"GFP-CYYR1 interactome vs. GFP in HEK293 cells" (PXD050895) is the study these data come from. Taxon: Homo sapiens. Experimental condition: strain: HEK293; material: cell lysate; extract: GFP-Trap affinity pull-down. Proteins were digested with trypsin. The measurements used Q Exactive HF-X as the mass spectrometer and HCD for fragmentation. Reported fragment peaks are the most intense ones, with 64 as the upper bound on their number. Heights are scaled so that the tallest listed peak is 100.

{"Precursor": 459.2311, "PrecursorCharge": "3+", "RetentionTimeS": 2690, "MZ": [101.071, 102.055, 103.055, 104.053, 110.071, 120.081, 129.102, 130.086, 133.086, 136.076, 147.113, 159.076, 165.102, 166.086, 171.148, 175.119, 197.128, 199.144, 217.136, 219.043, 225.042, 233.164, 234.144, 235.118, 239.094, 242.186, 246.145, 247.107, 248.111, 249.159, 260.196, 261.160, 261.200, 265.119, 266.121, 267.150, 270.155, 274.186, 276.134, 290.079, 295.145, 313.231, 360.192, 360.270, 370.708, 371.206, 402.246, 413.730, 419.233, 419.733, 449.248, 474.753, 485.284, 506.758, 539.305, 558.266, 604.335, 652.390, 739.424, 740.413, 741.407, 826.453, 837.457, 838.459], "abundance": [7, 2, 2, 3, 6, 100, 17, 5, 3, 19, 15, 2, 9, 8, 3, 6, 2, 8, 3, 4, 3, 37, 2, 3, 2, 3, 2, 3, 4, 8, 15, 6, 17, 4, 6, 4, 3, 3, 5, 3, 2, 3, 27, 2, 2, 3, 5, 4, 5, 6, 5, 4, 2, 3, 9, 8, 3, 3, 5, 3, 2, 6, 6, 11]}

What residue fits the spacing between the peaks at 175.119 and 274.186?
Subtraction gives 99.067, which matches the residue mass of valine (V) (99.068).

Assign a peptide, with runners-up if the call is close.
1. FICDASSLHQVR, probability 99%

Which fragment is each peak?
[(101.071, "immonium Q"), (110.071, "immonium H"), (120.081, "immonium F"), (159.076, "internal-AS"), (175.119, "y1"), (219.043, "internal-CD"), (233.164, "a2"), (261.160, "b2"), (270.155, "y4^2"), (274.186, "y2"), (290.079, "internal-CDA"), (402.246, "y3"), (413.730, "y7^2"), (449.248, "y8^2"), (506.758, "y9^2"), (539.305, "y4"), (558.266, "y10^2"), (652.390, "y5"), (739.424, "y6"), (826.453, "y7")]

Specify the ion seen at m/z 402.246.
The signal at m/z 402.246 corresponds to y3, namely the last 3 residues (QVR), charge 1+.

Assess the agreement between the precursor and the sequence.
Using the theoretical m/z of 459.2311, one obtains an error of 0.0 ppm.